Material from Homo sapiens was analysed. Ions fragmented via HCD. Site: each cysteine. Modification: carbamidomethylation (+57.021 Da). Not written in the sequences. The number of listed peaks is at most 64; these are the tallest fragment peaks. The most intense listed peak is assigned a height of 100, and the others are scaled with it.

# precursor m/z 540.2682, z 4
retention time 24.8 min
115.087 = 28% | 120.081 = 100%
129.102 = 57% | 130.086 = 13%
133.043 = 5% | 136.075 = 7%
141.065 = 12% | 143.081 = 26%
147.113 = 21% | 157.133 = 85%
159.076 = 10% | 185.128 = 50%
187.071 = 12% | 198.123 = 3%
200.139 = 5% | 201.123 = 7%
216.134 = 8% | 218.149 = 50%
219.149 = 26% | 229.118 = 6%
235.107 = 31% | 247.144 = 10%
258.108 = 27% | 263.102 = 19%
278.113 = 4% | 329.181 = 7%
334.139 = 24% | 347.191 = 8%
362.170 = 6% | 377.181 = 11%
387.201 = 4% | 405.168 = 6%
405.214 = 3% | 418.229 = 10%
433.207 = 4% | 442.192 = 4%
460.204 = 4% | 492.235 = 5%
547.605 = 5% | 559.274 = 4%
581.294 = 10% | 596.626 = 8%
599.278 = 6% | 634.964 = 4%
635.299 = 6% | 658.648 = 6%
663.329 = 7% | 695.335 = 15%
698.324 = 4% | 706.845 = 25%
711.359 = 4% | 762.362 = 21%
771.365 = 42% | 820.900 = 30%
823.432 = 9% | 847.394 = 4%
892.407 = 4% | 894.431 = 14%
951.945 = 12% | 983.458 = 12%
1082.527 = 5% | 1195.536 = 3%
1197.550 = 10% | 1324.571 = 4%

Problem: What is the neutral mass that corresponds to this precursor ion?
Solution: By the relation M = (m/z − 1.00728) × 4, M is 2157.044 Da.

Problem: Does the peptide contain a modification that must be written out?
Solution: No, there is none to report.

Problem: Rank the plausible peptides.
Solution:
1. LAADFVESKDVCKNYAEAK - 99%

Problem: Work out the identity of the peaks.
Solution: {"y_1+": 147.11, "y_2+": 218.15, "y_3+": 347.19, "y_4+": 418.23, "y_5+": 581.29, "y_6+": 695.34, "y_7+": 823.43, "y_8+": 983.46, "y_8++": 492.24, "y_9+": 1082.53, "y_10+": 1197.55, "y_10++": 599.28, "y_11++": 663.33, "y_12++": 706.85, "y_13++": 771.37, "y_14++": 820.90, "y_14+++": 547.61, "y_15++": 894.43, "y_15+++": 596.63, "y_16++": 951.95, "y_16+++": 634.96, "y_17+++": 658.65, "b_2+": 185.13, "y_1-H2O+": 129.10, "y_1-NH3+": 130.09, "y_2-H2O+": 200.14, "y_2-NH3+": 201.12, "y_3-H2O+": 329.18, "y_12-NH3++": 698.32, "y_13-H2O++": 762.36, "a_2+": 157.13, "int AA-CO": 115.09, "int AA": 143.08, "int AD-CO": 159.08, "int AD": 187.07, "int SK-H2O": 198.12, "int SK": 216.13, "int FV-CO": 219.15, "int VE": 229.12, "int YA": 235.11, "int FV": 247.14, "int AAD": 258.11, "int DF": 263.10, "int NY": 278.11, "int ADF": 334.14, "int DFV": 362.17, "int ADFV": 433.21, "int ESKD": 460.20, "Imm-F": 120.08, "Imm-C(cam)": 133.04, "Imm-Y": 136.08, "y_16+++ 13C": 635.30}